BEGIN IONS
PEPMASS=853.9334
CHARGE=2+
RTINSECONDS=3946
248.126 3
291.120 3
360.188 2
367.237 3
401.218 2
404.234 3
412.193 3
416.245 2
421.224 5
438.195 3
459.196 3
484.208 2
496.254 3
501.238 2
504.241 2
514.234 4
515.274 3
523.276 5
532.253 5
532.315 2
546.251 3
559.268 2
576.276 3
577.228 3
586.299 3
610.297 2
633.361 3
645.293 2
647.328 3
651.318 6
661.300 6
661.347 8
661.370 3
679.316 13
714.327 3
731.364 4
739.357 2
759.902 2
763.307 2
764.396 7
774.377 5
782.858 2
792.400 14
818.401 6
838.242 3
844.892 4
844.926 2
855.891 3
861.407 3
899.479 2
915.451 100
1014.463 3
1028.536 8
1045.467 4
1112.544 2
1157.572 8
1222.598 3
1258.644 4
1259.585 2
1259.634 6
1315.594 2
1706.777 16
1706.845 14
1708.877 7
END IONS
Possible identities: {"MGLFTELPSPSDVSAR": "strong, 90%"}
Mods: none
Chemical formula: C74H119N19O25S
Precursor mass error: +10.4 ppm
Bond coverage: 7 of 15
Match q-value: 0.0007
Protein: ethanolamine-phosphate cytidylyltransferase (ECT, Q84JV7)
Residues: 390-405
Taxon: Chlamydomonas reinhardtii
Ion assignments:
int(PSPSD)	484.208
b5-H2O	532.253
a6	651.318
b6-H2O	661.300
b6	679.316
y7	731.364
y14++	759.902
b7-H2O	774.377
b7	792.400
y8	818.401
precursor-H2O++	844.926
y9	915.451
y10	1028.536
y11	1157.572
y12	1258.644
precursor	1706.845
Probably co-isolated: GSLGGGFSSGGFSGGSFSR [z=2] - y4 496.254, b7 576.276, y6 610.297, y11 1045.467

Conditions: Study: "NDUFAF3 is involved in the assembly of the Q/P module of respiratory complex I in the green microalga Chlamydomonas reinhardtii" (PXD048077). The analysed material came from Chlamydomonas reinhardtii. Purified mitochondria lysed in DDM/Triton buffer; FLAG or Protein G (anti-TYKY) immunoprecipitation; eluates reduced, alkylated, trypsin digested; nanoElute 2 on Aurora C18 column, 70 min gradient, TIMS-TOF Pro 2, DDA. Sample conditions: material: purified mitochondria; extract: immunoprecipitation eluate. Proteolytic enzyme: trypsin. Mass spectrometer used: Q Exactive.